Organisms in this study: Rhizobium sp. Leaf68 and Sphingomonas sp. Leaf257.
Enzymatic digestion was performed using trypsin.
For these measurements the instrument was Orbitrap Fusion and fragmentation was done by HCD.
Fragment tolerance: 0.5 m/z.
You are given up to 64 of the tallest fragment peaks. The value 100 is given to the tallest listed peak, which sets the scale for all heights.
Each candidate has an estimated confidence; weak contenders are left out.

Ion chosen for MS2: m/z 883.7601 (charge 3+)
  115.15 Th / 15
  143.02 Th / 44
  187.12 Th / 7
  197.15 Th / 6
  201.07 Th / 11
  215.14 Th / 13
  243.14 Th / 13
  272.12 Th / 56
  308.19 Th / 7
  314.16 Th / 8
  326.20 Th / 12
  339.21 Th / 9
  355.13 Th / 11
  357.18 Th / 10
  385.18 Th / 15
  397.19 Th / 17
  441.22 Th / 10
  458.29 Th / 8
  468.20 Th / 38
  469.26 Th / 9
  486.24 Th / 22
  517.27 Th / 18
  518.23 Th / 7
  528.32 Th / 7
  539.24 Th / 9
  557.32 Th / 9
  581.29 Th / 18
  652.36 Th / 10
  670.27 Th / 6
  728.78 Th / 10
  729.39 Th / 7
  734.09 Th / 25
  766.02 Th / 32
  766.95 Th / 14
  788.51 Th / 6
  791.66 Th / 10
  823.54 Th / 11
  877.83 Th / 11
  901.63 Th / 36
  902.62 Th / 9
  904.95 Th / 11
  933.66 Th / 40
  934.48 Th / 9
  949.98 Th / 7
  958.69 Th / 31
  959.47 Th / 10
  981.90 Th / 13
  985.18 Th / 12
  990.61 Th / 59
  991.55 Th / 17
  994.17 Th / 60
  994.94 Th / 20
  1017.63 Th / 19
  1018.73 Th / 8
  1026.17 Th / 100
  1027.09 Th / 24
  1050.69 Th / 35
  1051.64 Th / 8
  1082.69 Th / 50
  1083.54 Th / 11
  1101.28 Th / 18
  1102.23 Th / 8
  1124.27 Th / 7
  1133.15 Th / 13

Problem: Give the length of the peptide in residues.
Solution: Length: 23 residues.

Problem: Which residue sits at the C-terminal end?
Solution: It is arginine (R).

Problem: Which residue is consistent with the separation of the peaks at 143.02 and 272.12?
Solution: Delta = 129.10; match: glutamate (E) (residue mass 129.04).

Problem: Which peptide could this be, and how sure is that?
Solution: AAELTLANGYDYFVM(+15.99)ADRDTQLR
How sure: secure

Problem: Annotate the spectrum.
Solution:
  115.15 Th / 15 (a2)
  143.02 Th / 44 (b2)
  187.12 Th / 7 (?)
  197.15 Th / 6 (?)
  201.07 Th / 11 (?)
  215.14 Th / 13 (?)
  243.14 Th / 13 (?)
  272.12 Th / 56 (b3)
  308.19 Th / 7 (?)
  314.16 Th / 8 (?)
  326.20 Th / 12 (?)
  339.21 Th / 9 (?)
  355.13 Th / 11 (?)
  357.18 Th / 10 (a4)
  385.18 Th / 15 (b4)
  397.19 Th / 17 (?)
  441.22 Th / 10 (?)
  458.29 Th / 8 (?)
  468.20 Th / 38 (b5-18)
  469.26 Th / 9 (b5-18 13C)
  486.24 Th / 22 (b5)
  517.27 Th / 18 (y4)
  518.23 Th / 7 (y4 13C)
  528.32 Th / 7 (?)
  539.24 Th / 9 (?)
  557.32 Th / 9 (?)
  581.29 Th / 18 (b6-18)
  652.36 Th / 10 (b7-18)
  670.27 Th / 6 (b7)
  728.78 Th / 10 (?)
  729.39 Th / 7 (?)
  734.09 Th / 25 (?)
  766.02 Th / 32 (y12(2+))
  766.95 Th / 14 (?)
  788.51 Th / 6 (y6)
  791.66 Th / 10 (?)
  823.54 Th / 11 (y13(2+))
  877.83 Th / 11 (p-18(3+))
  901.63 Th / 36 (?)
  902.62 Th / 9 (?)
  904.95 Th / 11 (y14(2+))
  933.66 Th / 40 (y15(2+))
  934.48 Th / 9 (?)
  949.98 Th / 7 (?)
  958.69 Th / 31 (?)
  959.47 Th / 10 (?)
  981.90 Th / 13 (?)
  985.18 Th / 12 (?)
  990.61 Th / 59 (y16(2+))
  991.55 Th / 17 (?)
  994.17 Th / 60 (?)
  994.94 Th / 20 (?)
  1017.63 Th / 19 (?)
  1018.73 Th / 8 (?)
  1026.17 Th / 100 (y17(2+))
  1027.09 Th / 24 (?)
  1050.69 Th / 35 (?)
  1051.64 Th / 8 (?)
  1082.69 Th / 50 (y18(2+))
  1083.54 Th / 11 (?)
  1101.28 Th / 18 (?)
  1102.23 Th / 8 (?)
  1124.27 Th / 7 (?)
  1133.15 Th / 13 (y19(2+))

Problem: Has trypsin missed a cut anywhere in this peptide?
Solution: 1 in total, after R18.